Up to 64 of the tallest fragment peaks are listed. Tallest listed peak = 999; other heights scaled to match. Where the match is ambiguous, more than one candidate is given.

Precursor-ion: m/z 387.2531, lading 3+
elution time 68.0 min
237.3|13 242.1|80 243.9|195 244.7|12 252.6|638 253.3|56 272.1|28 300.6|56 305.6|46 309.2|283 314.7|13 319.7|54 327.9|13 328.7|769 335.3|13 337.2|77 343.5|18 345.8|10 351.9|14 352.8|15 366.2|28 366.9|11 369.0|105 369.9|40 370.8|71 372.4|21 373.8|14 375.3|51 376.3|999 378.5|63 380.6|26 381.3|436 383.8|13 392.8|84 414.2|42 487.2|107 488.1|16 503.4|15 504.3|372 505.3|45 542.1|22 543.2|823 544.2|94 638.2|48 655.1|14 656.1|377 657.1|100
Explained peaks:
376.3,y1 +K[TMT6plex]
504.3,y3 +GA
252.6,y3^2
309.2,y4^2 +L
414.2,b2 +[TMT6plex]-AL
543.2,b3 +E
656.1,b4 +L
328.7,b4^2
392.8,b6^2 +GA
487.2,y3-17
381.3,parent-18^3
488.1,y3-17 M+1
505.3,y3 M+1
544.2,b3 M+1
657.1,b4 M+1
Possible identities:
1) [TMT6plex]-ALELGAK[TMT6plex] | 85%
Modifications: a TMT 6/10/11-plex tag on the N-terminus and a TMT 6/10/11-plex tag on K7
Formula: C47[13C]8H96N10[15N]2O14
Precursor mass error: -0.3 ppm
Share of listed intensity explained: 81%
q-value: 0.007
Measured neutral mass: 1158.737 Da
Residues the ladder does not order: A1-L2, G5-A6

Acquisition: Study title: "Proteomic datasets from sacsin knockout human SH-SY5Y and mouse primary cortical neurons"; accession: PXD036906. Derived from Mus musculus. The protease used was trypsin. MS2 fragmentation method: CID. Fragments were measured at unit resolution, so match them within 0.5 m/z.